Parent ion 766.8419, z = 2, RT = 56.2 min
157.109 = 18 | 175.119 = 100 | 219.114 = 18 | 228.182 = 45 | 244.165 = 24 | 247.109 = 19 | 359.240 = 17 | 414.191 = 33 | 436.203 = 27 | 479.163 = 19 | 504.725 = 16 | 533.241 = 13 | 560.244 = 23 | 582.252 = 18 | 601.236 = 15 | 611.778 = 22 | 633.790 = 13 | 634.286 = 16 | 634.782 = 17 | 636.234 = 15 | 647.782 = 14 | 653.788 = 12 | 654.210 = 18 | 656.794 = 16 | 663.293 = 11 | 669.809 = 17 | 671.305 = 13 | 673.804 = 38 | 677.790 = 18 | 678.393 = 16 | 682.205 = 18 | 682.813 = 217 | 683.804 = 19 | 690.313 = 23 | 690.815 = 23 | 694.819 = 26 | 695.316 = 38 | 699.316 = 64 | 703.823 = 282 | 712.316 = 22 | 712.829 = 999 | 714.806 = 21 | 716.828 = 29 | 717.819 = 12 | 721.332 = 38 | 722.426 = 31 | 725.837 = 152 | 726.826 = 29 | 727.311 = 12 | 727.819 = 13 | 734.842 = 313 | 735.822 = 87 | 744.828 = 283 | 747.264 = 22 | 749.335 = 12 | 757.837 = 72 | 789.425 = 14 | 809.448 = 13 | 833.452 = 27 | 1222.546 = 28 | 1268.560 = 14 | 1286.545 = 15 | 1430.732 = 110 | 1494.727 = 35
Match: not identified

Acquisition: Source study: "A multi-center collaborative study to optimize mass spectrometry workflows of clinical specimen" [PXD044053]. Sample source (organism): Homo sapiens. Cleaved with trypsin. These are HCD spectra.